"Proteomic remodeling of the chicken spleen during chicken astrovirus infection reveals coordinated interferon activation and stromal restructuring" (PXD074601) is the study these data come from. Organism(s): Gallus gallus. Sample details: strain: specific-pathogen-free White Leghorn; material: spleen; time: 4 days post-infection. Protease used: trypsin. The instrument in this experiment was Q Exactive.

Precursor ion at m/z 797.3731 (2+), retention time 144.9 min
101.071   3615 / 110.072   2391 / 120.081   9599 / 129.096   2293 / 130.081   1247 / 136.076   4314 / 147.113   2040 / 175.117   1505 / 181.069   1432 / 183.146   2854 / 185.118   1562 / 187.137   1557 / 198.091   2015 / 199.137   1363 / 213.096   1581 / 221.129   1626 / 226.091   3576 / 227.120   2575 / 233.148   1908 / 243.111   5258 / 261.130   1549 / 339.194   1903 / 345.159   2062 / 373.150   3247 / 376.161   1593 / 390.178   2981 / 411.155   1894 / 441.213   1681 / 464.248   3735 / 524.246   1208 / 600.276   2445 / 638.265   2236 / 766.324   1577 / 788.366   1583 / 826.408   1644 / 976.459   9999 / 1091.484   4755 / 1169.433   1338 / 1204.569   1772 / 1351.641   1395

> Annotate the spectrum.
y1+ 147.113; y5+ 638.265; y6+ 766.324; y8+ 976.459; y9+ 1091.484; y10+ 1204.569; y11+ 1351.641; b2+ 243.111; b3+ 390.178; b3-NH3+ 373.150; b5-H2O+ 600.276; a1+ 101.071; precursor-H2O++ 788.366; imm(F) 120.081

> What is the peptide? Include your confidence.
QNFIDPLQNLC[Methylthio]DK (99%)

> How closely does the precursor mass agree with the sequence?
The error is -0.7 ppm, given a calculated m/z of 797.3736.